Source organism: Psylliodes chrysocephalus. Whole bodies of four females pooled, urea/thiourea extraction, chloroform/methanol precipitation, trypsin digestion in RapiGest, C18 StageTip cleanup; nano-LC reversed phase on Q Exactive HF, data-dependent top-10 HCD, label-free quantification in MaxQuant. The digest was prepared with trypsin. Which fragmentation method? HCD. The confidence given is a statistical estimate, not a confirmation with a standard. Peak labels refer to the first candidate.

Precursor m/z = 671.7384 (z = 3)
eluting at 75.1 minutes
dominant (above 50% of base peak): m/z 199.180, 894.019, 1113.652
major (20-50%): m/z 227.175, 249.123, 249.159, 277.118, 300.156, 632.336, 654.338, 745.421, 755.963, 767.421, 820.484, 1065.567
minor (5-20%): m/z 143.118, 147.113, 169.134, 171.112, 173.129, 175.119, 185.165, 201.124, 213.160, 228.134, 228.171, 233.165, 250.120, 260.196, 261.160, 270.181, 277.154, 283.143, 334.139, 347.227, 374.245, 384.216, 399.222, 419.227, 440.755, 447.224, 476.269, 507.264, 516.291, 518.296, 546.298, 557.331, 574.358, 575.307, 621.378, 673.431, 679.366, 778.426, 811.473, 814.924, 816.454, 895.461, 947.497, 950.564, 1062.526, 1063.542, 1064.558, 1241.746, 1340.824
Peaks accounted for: 143.118 [GI-CO internal], 147.113 [y1], 171.112 [GI internal], 173.129 [LS-CO internal], 185.165 [IV-CO internal], 199.180 [a2], 201.124 [LS internal], 213.160 [IV internal], 227.175 [b2], 228.134 [NL internal], 228.171 [VK internal], 233.165 [LF-CO internal], 249.123 [FE-CO internal], 260.196 [y2], 261.160 [LF internal], 270.181 [GIV internal], 277.118 [FE internal], 300.156 [EGI internal], 334.139 [FEG internal], 347.227 [y3], 374.245 [b3], 399.222 [EGIV internal], 447.224 [LFEG internal], 557.331 [y10++], 574.358 [y5], 621.378 [y11++], 673.431 [y6], 755.963 [y14++], 811.473 [y15-H2O++], 820.484 [y15++], 894.019 [y16++], 950.564 [y17++], 1113.652 [y10], 1241.746 [y11], 1340.824 [y12]
Proposed peptides:
1. LLFEGIVKPTELVNLSLK (prob. 99%)
Elemental formula: C95H161N21O26 | Theoretical neutral mass: 2012.1922 Da | Precursor error: +0.6 ppm | Explained intensity: 65% | Backbone bonds with an ion: 12 of 17 | Protein: Glutamyl-tRNA(Gln) amidotransferase subunit A, mitochondrial (GatA, A0A9P0CUP3) | Location: 16-33 | Species: Psylliodes chrysocephalus | Observed mass: 2012.193 Da | Order taken from the database: G5-I6, P9-L12, N14-L15
Probable second peptide in the scan: HQAVAFLLADMAIGVETAR, 3+, precursor 671.69. Ions: 175.119 [y1], 507.264 [b5], 632.336 [y6], 654.338 [b6], 745.421 [y7], 767.421 [b7], 816.454 [y8], 947.497 [y9], 1062.526 [y10]